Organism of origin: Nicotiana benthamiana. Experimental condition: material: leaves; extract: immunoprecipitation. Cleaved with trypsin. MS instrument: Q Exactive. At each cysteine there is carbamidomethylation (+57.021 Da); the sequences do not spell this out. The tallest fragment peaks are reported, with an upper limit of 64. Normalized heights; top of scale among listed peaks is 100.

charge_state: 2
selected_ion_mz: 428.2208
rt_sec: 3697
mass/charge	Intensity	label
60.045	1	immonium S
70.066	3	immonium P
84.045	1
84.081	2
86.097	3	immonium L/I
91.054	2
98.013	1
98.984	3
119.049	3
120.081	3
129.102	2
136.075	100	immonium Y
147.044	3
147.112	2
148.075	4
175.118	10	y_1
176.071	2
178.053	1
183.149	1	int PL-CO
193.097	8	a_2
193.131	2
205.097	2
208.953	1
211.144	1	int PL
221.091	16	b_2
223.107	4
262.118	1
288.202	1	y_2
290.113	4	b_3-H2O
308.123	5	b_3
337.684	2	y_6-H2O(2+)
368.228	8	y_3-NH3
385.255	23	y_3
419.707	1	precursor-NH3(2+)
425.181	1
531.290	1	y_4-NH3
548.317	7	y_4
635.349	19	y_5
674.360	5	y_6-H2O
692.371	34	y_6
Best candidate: YGSYPLR 99%
Mods: none
Precursor error: -1.9 ppm
Bond coverage: 6 of 6
Precursor neutral mass: 854.427 Da
Order not shown by the fragments: none